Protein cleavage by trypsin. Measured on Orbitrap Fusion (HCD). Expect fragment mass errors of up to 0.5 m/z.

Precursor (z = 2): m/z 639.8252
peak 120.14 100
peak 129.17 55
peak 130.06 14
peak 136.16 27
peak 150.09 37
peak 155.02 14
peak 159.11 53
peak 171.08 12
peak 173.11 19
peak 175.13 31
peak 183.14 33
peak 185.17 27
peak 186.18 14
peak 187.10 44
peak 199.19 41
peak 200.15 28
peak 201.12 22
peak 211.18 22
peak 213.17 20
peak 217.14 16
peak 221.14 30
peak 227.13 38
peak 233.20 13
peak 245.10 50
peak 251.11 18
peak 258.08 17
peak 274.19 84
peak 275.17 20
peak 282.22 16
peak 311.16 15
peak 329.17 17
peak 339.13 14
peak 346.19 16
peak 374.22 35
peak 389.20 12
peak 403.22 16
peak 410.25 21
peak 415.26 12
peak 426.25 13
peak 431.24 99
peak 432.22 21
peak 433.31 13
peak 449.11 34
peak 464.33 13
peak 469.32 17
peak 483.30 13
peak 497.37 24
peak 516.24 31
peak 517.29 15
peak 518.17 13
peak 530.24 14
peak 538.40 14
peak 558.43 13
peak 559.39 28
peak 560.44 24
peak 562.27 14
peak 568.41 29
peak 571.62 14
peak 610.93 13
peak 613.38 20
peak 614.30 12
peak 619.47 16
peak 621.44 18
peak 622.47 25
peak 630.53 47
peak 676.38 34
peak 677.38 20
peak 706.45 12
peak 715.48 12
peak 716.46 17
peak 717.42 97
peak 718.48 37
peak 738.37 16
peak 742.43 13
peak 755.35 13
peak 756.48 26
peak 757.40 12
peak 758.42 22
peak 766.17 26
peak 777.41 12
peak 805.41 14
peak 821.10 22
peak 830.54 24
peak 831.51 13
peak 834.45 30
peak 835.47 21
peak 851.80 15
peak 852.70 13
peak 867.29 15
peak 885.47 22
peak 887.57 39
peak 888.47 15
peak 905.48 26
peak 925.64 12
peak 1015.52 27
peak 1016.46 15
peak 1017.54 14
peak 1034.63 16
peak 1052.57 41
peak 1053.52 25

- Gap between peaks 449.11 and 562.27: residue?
  It works out to 113.16, which fits leucine or isoleucine (L/I) (residue mass 113.08).

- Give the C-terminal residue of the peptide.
  Methionine, M.

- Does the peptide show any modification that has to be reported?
  No, none.

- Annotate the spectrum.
  150.09: y1, 221.14: y2, 431.24: y4, 559.39: y5, 630.53: y6, 717.42: y7, 830.54: y8, 887.57: y9, 1034.63: y10, 245.10: b2, 449.11: b4, 562.27: b5, 613.38: y6-NH3, 227.13: b2-H2O, 374.22: b3-H2O, 217.14: a2, 120.14: immonium F, 432.22: y4 13C, 718.48: y7 13C, 831.51: y8 13C, 888.47: y9 13C

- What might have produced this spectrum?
  1. EDFGISAKPIAM 0.99

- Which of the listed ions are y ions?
  y1, y2, y4, y5, y6, y7, y8, y9 and y10.

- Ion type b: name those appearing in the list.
  b2, b4 and b5.

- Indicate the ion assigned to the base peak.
  The ion observed at m/z 120.14 is immonium F. It represents the immonium ion of phenylalanine.